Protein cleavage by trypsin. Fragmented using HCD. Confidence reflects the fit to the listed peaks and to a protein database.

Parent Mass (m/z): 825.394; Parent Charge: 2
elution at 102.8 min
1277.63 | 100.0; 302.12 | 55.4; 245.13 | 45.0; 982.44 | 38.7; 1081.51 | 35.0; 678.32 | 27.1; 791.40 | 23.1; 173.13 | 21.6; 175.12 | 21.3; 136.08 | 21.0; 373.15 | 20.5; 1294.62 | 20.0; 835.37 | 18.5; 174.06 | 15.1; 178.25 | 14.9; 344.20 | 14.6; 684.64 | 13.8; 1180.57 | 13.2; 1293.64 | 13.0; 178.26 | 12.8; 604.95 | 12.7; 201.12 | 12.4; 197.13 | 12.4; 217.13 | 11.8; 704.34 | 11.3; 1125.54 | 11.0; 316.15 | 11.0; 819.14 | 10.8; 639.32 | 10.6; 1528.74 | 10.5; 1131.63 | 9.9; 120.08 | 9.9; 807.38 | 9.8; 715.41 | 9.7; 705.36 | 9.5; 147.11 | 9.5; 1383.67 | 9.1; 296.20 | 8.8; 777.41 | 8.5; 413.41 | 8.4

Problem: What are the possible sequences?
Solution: {"(ac)-MQAPVVFMNASQER": "secure"}

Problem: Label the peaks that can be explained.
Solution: y11 (1277.63), b2 (302.12), y8 (982.44), y9 (1081.51), y1 (175.12), b3 (373.15), y7 (835.37), b1 (174.06), y10 (1180.57), internal PV (197.13), y6 (704.34), y11^2 (639.32), F immonium (120.08), internal PVV (296.20)

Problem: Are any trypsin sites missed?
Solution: Missed cleavages: none.

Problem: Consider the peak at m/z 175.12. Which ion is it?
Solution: The signal at m/z 175.12 corresponds to y1, namely the last residue (R), charge 1+.